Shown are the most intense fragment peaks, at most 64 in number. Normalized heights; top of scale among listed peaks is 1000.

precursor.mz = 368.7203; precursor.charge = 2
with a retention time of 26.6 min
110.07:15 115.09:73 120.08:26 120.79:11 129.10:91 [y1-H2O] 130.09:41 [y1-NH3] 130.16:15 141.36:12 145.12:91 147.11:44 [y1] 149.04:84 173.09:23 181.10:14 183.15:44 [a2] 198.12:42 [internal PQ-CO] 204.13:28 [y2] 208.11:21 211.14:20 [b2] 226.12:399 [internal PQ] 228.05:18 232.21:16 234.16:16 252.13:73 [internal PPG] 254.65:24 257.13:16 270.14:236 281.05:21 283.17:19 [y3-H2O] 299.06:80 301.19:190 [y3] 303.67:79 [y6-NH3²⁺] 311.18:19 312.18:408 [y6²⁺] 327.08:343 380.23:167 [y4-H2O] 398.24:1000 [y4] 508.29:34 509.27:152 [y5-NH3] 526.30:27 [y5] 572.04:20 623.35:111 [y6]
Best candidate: IPQPPGK (high)
PTMs: none
Chemical formula: C34H57N9O9
Monoisotopic mass: 735.4279 Da
Error: -2.5 ppm
Explained intensity: 71%
Backbone bonds with an ion: 6 of 6
Protein's organism: Homo sapiens
Residues the ladder does not order: none

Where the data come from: Sample origin: Homo sapiens. Digestion: trypsin. Fragmentation method: HCD.